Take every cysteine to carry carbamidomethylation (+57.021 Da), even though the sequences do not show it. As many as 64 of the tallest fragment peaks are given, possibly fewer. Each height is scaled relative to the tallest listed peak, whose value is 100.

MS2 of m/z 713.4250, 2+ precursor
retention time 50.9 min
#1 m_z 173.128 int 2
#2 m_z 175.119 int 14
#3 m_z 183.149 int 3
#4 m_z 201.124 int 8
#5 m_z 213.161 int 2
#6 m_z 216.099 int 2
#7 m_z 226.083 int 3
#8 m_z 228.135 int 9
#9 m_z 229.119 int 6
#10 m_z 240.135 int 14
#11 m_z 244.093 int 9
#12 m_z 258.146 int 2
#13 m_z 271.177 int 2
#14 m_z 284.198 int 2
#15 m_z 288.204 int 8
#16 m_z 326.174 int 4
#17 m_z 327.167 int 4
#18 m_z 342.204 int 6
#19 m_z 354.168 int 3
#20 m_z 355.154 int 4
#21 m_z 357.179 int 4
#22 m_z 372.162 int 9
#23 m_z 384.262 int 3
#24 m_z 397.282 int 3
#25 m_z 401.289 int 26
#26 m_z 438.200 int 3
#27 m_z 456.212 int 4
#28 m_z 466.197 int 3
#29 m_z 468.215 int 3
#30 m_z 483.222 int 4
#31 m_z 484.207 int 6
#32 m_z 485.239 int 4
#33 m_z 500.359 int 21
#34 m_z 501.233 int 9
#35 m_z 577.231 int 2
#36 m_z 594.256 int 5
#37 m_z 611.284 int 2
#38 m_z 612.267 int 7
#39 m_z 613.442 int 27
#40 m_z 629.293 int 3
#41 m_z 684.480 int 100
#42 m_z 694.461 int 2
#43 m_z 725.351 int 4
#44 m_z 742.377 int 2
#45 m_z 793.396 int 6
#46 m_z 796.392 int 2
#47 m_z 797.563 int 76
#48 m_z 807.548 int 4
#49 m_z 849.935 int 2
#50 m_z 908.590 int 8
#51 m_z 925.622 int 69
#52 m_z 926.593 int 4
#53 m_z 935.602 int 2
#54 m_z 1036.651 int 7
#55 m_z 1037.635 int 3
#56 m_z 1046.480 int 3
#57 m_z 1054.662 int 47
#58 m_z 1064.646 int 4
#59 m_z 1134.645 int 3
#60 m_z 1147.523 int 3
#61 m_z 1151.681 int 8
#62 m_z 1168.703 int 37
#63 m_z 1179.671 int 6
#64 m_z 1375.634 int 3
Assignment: GSLNEQIALVLIR
Estimated confidence: 99%
Modifications: none | Formula: C63H112N18O19 | Calculated monoisotopic mass: 1424.8351 Da | Precursor mass error: +0.2 ppm | Bond coverage: 10 of 12 | From protein: Acyl-CoA-binding domain-containing protein 5 (Acbd5, Q5XG73) | Location: 420-432 | Protein's organism: Mus musculus
Assignments: 173.13 [int. SL-CO], 175.12 [y1], 201.12 [int. SL], 213.16 [int. LV], 216.10 [int. NE-CO], 226.08 [int. NE-H2O], 228.14 [int. LN], 240.14 [b3-H2O], 244.09 [int. NE], 258.15 [b3], 271.18 [y2-NH3], 284.20 [int. ALV], 288.20 [y2], 357.18 [int. LNE], 384.26 [y3-NH3], 397.28 [int. IALV], 401.29 [y3], 483.22 [b5-H2O], 484.21 [b5-NH3], 485.24 [int. LNEQ], 500.36 [y4], 501.23 [b5], 611.28 [b6-H2O], 612.27 [b6-NH3], 613.44 [y5], 629.29 [b6], 684.48 [y6], 725.35 [b7-NH3], 742.38 [b7], 796.39 [b8-NH3], 797.56 [y7], 908.59 [y8-NH3], 925.62 [y8], 1036.65 [y9-H2O], 1037.64 [y9-NH3], 1054.66 [y9], 1151.68 [y10-NH3], 1168.70 [y10]
Probable co-eluting peptide: DILVLPLDLTDTSSHEAATK, charge 3, m/z 713.71; its peaks: 229.12 [b2], 342.20 [b3], 1046.48 [y10], 1147.52 [y11], 1375.63 [y13]

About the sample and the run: The sample originates from Mus musculus. The sample: material: liver; extract: carbamyl-lysine peptide immunoenrichment. Proteins were cut into peptides with trypsin. MS2 spectra: HCD, acquired on Orbitrap Fusion Lumos.